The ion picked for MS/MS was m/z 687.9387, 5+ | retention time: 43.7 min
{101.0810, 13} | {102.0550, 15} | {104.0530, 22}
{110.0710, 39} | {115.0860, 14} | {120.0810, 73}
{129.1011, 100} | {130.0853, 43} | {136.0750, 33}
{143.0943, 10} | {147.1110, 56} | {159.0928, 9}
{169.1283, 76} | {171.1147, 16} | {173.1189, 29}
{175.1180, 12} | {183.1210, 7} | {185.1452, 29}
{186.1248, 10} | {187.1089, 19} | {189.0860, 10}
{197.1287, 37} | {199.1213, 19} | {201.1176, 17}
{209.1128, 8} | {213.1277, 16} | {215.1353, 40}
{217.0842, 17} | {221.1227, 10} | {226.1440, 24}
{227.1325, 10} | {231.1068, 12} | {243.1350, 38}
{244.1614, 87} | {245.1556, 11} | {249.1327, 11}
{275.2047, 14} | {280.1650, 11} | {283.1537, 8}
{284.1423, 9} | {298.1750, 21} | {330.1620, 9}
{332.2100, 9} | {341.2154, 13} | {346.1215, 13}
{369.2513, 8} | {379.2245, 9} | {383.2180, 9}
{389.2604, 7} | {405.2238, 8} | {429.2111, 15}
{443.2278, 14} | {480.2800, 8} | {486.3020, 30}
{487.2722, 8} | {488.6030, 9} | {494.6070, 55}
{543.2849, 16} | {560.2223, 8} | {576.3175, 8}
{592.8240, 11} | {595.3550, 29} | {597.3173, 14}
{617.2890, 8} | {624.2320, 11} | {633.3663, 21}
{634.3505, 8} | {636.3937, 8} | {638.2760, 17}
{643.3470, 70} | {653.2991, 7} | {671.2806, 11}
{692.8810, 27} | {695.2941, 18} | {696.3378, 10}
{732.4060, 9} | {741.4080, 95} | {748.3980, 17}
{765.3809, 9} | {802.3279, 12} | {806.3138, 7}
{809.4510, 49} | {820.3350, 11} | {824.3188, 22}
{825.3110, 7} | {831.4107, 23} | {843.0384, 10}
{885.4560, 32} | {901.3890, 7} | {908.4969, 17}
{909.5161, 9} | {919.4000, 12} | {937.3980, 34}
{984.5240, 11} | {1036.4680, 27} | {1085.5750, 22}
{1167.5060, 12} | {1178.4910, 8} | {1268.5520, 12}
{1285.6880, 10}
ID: LESEETMVLEAHDAQGDVPVTVTVHDFPGK[Carbamidomethyl]K
Conf.: 65%
Could also be: something unlisted (confidence 35%)
Observed mass: 3434.657 Da
Assignments:
147.11 → y1+
486.30 → y4+
633.37 → y5+
748.40 → y6+
885.46 → y7+
443.23 → y7++
984.52 → y8+
1085.58 → y9+
543.28 → y9++
592.82 → y10++
1285.69 → y11+
643.35 → y11++
692.88 → y12++
741.41 → y13++
494.61 → y13+++
243.14 → b2+
330.16 → b3+
820.34 → b7+
919.40 → b8+
129.10 → y1-H2O+
130.09 → y1-NH3+
732.41 → y13-H2O++
671.28 → b6-H2O+
802.33 → b7-H2O+
901.39 → b8-H2O+
215.14 → a2+
280.17 → int. PVT-H2O
298.18 → int. PVT
346.12 → int. ESE
102.06 → E immonium
104.05 → M immonium
110.07 → H immonium
120.08 → F immonium

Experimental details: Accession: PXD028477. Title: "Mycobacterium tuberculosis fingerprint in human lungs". The study covers Homo sapiens and Mycobacterium tuberculosis H37Rv. Sample conditions: material: exhaled breath condensate; extract: total protein, trypsin digest. Digested with trypsin. Recorded on Q Exactive HF-X.